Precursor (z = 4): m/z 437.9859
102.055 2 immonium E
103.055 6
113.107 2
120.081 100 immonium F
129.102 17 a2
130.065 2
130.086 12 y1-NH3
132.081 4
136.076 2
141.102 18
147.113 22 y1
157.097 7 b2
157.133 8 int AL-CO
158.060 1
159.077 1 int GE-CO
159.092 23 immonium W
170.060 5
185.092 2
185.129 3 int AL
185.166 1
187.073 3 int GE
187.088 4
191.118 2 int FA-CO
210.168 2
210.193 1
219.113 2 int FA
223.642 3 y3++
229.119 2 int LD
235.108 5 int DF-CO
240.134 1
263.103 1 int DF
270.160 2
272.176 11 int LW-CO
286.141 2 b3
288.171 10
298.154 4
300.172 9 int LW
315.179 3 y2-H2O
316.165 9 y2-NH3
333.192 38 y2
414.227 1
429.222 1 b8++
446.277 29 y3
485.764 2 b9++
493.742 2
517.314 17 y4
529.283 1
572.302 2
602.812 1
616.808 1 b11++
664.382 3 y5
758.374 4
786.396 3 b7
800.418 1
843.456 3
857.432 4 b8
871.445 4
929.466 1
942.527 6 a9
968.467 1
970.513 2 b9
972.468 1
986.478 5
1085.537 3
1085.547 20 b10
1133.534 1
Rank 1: VGEKKEDALDFALWK (confidence 99%)
Mods: none
Theoretical neutral mass: 1747.9145 Da
Precursor error: +0.0 ppm
Share of listed intensity explained: 79%
Cleavages seen: 10 of 14
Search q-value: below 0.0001
Protein: Cysteine--tRNA ligase (cysS, Q06752)
Order not shown by the fragments: V1-G2, K4-D7

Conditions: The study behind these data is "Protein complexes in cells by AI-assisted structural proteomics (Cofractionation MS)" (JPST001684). organism=Bacillus subtilis subsp. subtilis str. 168. The sample: strain: 168. Digest: trypsin. Spectrometer: Q Exactive.